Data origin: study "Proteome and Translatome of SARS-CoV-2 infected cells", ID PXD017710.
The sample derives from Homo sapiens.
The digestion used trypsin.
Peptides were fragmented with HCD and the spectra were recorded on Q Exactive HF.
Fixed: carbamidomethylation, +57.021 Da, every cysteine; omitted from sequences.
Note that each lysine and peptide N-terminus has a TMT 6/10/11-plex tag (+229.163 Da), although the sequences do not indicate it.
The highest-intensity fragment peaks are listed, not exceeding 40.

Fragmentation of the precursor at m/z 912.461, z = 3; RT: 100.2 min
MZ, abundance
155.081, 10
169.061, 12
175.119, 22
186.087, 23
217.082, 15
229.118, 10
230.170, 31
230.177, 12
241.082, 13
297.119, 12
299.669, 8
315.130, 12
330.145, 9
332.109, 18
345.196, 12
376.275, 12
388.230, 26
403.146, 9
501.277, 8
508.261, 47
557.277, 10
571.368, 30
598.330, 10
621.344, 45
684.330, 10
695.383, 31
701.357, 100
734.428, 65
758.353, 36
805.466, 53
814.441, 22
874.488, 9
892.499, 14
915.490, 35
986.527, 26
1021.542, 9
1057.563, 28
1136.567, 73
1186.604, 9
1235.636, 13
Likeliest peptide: YDILASEDVEGQEAATLPSEGGVR
Reliability: very high, 99%
Chemical formula: C114[13C]4H188N29[15N]O44 | Calculated mass: 2734.3500 Da | Explained intensity: 78% | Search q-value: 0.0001 | Protein: CD2 antigen cytoplasmic tail-binding protein 2 (CD2BP2, O95400) | Location: 63-86 | Protein's organism: Homo sapiens | Neutral mass: 2734.361 Da | Order not fixed by the main ion series: Y1-D2, E10-Q12, P18-E20, G21-V23
Identified fragments: {"y7": 701.357, "b8": 1136.567, "b4": 734.428, "b5": 805.466, "b2": 508.261, "b3": 621.344, "y9": 915.490, "cleaved tag": 230.170, "y11": 1057.563, "y4": 388.230, "y10": 986.527, "internal-GQ": 186.087, "y1": 175.119, "y8": 814.441, "internal-SED": 332.109, "internal-SE": 217.082, "b6": 892.499, "b9": 1235.636, "internal-EGQ": 315.130, "internal-EGQ-H2O": 297.119, "internal-DI": 229.118, "y7-NH3": 684.330, "b7": 1021.542, "y12": 1186.604, "b6-H2O": 874.488, "internal-ASED": 403.146}